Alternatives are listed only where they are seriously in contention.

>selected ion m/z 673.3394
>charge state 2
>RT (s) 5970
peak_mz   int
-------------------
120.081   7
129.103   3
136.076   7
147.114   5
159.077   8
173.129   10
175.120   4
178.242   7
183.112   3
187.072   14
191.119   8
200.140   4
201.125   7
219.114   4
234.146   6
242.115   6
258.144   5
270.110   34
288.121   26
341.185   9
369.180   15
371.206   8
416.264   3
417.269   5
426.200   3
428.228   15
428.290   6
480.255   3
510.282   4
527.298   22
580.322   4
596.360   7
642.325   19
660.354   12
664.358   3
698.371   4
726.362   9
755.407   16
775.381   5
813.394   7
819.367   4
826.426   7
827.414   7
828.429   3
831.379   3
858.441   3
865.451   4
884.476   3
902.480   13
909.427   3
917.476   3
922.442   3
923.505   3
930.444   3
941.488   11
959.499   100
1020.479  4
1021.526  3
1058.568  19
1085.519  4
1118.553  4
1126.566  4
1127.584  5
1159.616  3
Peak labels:
mz,ion
959.50,y9
270.11,b3-H2O
288.12,b3
527.30,y5
1058.57,y10
642.33,y6
755.41,y7
428.23,y4
369.18,b4-H2O
187.07,b2
902.48,y8
941.49,y9-H2O
173.13,internal TV-CO
159.08,a2
371.21,y3
120.08,imm. F
201.13,internal TV
234.15,y2
147.11,y1
258.14,internal TVG
1159.62,y11
129.10,y1-H2O
426.20,b5-H2O
480.26,y9^2
884.48,y8-H2O
183.11,internal TV-H2O
Best candidate: DATVGFLDVGHSK (99%)
Modified residues: none | Molecular formula: C59H92N16O20 | Theoretical neutral mass: 1344.6674 Da | Share of listed intensity explained: 66% | Protein match: Cytochrome b5 heme-binding domain-containing protein (cytb-5.2, O01816) | Position in protein: 56-68

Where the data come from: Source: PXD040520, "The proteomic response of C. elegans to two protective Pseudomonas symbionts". Sample: Caenorhabditis elegans. Conditions of this sample: material: whole body; genotype: wild type; treatment: Pseudomonas lurida MYb11; time: 12 h post L4 (young adult); medium: peptone-free medium plates. Digestion protease: trypsin. Instrument: Orbitrap Fusion Lumos (fragmentation by HCD).